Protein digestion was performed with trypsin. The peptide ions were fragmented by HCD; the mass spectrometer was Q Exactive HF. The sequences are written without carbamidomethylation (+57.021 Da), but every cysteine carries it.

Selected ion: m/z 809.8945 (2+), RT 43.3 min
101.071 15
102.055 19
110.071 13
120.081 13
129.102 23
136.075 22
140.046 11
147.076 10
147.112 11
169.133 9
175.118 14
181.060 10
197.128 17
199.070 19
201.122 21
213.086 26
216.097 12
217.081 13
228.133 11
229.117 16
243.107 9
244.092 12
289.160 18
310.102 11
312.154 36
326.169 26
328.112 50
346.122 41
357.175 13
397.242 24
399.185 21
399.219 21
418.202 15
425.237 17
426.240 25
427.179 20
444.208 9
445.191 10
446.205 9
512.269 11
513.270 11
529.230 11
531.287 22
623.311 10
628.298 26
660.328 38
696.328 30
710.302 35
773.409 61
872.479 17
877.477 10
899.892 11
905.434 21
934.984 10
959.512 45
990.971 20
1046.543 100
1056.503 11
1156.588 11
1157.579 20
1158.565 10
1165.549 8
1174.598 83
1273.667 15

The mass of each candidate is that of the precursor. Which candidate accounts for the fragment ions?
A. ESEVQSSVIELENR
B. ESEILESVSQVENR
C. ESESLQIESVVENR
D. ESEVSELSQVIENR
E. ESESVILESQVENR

A, peptide ESEVQSSVIELENR.

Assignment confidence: 99%
What each peak is:
Imm-Q 101.071
a1 102.055
y1 175.118
b2-H2O 199.070
int EV-CO 201.122
int QS 216.097
b2 217.081
int VQ 228.133
int EV 229.117
int EN 244.092
y2 289.160
b3-H2O 328.112
b3 346.122
int EVQ 357.175
y3 418.202
b4-H2O 427.179
int SEVQ 444.208
b4 445.191
y4-H2O 513.270
y4 531.287
y5 660.328
y6 773.409
y7 872.479
y8 959.512
y9 1046.543
y10-H2O 1156.588
y10-NH3 1157.579
y10 1174.598
y11 1273.667